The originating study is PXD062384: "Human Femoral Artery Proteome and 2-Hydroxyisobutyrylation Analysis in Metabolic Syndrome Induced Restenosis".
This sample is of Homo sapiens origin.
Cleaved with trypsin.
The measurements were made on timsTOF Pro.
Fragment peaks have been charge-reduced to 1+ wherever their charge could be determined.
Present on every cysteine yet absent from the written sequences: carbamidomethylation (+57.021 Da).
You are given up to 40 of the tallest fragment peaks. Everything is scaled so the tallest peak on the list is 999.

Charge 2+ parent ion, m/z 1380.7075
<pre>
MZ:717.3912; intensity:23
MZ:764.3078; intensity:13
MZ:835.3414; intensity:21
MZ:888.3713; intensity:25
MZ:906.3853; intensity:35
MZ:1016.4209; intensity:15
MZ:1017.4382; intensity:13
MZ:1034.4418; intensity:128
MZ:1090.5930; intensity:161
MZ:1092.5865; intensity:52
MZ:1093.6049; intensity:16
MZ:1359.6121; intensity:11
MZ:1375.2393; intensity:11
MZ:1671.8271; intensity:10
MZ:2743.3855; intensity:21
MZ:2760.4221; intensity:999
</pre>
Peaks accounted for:
ion	m/z
y6	717.39
y9 +PLY	1090.59
b8	764.31
b9 +A	835.34
b10 +A	906.39
b11 +Q	1034.44
b14 +PEV	1359.61
b10-18	888.37
p	2760.42
Ranking:
1. SQDATSSSAAQPEVIVVPLYLVNTDR, good, 90%
Mods: none
Calculated monoisotopic mass: 2759.3978 Da
Precursor error: +1.0 ppm
Explained intensity: 91%
Bonds covered: 7 of 25
Protein match: Sorbin and SH3 domain-containing protein 1 (SORBS1, Q9BX66)
Residues: 146-171